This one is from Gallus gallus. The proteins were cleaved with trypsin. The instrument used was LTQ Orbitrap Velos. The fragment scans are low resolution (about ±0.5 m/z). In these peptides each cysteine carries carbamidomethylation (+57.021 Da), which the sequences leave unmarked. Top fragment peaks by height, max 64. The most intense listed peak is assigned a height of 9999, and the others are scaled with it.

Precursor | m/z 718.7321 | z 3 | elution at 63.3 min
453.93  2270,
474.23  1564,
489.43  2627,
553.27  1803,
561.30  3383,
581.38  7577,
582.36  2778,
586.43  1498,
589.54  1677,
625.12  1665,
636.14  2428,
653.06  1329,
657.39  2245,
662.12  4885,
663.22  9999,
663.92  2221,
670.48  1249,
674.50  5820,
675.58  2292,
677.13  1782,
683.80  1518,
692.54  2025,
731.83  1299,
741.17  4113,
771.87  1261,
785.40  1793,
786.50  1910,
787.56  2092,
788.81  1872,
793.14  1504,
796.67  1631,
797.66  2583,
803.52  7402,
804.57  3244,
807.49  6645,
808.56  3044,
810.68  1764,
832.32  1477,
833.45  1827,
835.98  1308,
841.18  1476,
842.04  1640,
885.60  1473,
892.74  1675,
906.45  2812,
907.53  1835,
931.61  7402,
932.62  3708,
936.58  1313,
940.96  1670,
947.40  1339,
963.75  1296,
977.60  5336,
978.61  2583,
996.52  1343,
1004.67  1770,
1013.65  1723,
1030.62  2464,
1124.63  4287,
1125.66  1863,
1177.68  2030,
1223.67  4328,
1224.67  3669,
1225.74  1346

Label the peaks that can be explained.
474.23 = y4; 561.30 = y5 +S; 803.52 = y7 +EL; 931.61 = y8 +K; 1030.62 = y9 +V; 1177.68 = y10 +F; 589.54 = y10(2+); 625.12 = y11(2+) +A; 787.56 = y14(2+) +PEV; 892.74 = y16(2+) +PL; 581.38 = b5; 807.49 = b7 +PE; 906.45 = b8 +V; 453.93 = b8(2+); 977.60 = b9 +A; 489.43 = b9(2+); 1124.63 = b10 +F; 1223.67 = b11 +V; 741.17 = b13(2+) +KE; 797.66 = b14(2+) +L; 841.18 = b15(2+) +S; 1004.67 = b18(2+) +AQQ; 657.39 = y6-NH3; 785.40 = y7-H2O; 674.50 = y6 or y12(2+); 582.36 = b5+i; 804.57 = y7+i; 808.56 = b7+i; 907.53 = b8+i; 932.62 = y8+i; 978.61 = b9+i; 1125.66 = b10+i; 1224.67 = b11+i

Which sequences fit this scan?
1) RDVPLPEVAFVKELSAQQK (confidence 99%)